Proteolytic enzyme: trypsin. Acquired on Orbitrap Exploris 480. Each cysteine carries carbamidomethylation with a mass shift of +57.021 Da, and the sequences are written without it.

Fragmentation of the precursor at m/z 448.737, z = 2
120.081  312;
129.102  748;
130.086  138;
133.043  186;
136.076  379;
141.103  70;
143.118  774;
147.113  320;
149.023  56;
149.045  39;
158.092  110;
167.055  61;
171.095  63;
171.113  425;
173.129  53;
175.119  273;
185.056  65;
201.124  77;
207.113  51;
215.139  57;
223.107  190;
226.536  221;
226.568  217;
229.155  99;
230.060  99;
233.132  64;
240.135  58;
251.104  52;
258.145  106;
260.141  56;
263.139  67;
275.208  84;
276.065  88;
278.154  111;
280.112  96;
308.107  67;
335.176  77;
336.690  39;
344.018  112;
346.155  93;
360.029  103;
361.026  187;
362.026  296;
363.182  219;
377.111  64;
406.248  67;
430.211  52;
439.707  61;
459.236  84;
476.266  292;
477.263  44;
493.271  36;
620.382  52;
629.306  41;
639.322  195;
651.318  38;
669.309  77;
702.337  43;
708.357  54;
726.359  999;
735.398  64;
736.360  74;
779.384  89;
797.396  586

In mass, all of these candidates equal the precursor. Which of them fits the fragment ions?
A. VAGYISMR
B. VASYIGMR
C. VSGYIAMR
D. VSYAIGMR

B, VASYIGMR. Matching the b and y ions to the spectrum gives 5 for A, 8 for B, 2 for C and 4 for D.

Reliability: high, 99%
Labelled peaks: Y immonium at 136.076; a(2) at 143.118; y(1)-NH3 at 158.092; b(2) at 171.113; y(1) at 175.119; internal-SY-CO at 223.107; b(3)-H2O at 240.135; internal-SY at 251.104; b(3) at 258.145; y(3)-NH3 at 346.155; y(3) at 363.182; y(4)-NH3 at 459.236; y(4) at 476.266; y(5) at 639.322; y(6)-H2O at 708.357; y(6) at 726.359; y(7)-H2O at 779.384; y(7) at 797.396